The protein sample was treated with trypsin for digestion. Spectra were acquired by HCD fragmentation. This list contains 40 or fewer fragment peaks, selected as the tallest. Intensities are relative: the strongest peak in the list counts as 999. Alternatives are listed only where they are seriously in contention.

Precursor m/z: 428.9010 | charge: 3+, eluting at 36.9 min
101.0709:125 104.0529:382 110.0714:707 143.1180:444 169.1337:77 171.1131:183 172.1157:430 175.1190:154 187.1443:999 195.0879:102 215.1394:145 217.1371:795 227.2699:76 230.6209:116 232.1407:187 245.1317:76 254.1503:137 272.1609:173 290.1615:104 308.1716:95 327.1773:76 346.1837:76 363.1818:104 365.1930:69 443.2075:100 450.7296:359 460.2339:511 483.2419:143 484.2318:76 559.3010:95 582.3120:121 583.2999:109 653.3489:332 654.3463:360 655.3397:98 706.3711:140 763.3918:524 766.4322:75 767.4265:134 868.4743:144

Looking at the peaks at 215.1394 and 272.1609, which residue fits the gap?
Observed difference: 57.0215. Matching residue: glycine (G). Residue mass: 57.0215.

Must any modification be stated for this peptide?
No modifications to list.

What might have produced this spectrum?
- TLGIHGFVPMGR 99%

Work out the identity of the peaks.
{"y(1)": 175.12, "y(2)": 232.14, "y(3)": 363.18, "y(4)": 460.23, "y(4)^2": 230.62, "y(5)": 559.30, "y(6)": 706.37, "y(7)": 763.39, "y(8)^2": 450.73, "b(2)": 215.14, "b(3)": 272.16, "y(4)-NH3": 443.21, "b(3)-H2O": 254.15, "a(2)": 187.14, "LG-CO internal": 143.12, "LG internal": 171.11, "HG internal": 195.09, "GIH internal": 308.17, "GIHG internal": 365.19, "immonium M": 104.05, "immonium H": 110.07}

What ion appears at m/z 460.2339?
m/z 460.2339 is labelled y(4), which refers to the last 4 residues (PMGR), charge 1+.

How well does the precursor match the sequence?
Theoretical m/z = 428.9009, thus error = +0.2 ppm.

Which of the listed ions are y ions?
y1, y2, y3, y4, y5, y6, y7 and y8.